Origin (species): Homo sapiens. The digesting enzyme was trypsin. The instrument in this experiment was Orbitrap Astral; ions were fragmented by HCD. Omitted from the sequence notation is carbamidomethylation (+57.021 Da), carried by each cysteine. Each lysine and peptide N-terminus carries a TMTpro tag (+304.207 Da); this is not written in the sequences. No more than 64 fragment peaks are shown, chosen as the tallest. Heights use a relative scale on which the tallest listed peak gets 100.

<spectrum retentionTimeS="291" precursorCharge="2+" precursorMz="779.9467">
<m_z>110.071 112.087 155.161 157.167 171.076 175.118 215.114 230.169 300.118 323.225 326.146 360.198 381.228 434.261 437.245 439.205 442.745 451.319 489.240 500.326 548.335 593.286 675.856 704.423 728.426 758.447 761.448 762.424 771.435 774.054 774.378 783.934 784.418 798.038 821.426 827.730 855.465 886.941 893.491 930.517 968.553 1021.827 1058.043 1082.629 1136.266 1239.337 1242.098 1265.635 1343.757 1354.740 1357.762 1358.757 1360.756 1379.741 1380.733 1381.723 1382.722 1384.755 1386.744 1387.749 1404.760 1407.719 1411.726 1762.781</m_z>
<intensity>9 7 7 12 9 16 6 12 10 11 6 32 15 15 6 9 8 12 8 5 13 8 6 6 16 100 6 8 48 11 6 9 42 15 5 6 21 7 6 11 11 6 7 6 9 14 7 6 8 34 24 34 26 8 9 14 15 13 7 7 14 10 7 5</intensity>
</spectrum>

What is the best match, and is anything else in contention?
ER[+0.9840]LGPLVEQGR, 0.90

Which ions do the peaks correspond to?
771.435: p-NH3++, 360.198: y3, 855.465: y8, 175.118: y1, 434.261: b1, 1384.755: b10, 968.553: y9, 489.240: y4, 112.087: immonium R-NH3, 704.423: b3, 761.448: b4, 215.114: y2-NH3

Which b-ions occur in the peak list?
b1, b3, b4 and b10.

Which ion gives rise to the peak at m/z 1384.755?
It is b10 at m/z 1384.755: the first 10 residues (ERLGPLVEQG), charge 1+.

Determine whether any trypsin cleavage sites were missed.
No missed cleavages.